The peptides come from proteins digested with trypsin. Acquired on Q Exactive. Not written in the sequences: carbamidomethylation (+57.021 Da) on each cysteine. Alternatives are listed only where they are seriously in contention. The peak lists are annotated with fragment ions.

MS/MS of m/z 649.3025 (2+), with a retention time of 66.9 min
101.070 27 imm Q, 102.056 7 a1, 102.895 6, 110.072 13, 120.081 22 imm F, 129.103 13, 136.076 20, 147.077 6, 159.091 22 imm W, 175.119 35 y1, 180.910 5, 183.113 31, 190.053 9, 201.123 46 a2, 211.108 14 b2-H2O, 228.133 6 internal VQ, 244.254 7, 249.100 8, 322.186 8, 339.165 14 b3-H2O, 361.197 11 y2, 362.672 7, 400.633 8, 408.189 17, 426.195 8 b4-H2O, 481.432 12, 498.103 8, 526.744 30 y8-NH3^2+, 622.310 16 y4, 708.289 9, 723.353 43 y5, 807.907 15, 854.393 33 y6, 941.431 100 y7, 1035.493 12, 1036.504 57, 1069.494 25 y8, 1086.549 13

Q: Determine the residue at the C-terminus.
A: R (arginine).

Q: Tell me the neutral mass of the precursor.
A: It is 1296.590 Da, since (m/z − 1.00728) × 2 gives that value.

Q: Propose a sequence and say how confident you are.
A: EVQSMTNFWR
How sure: confident, 99%

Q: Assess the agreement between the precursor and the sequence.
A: From the calculated m/z, 649.3033, an error of -1.3 ppm follows.

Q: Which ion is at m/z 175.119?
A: The signal at m/z 175.119 is annotated y1: the last residue (R), charge 1+.

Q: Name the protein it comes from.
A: Dynein axonemal heavy chain 7 (Dhc36C, A0A6H2EJG3), residues 242 to 251.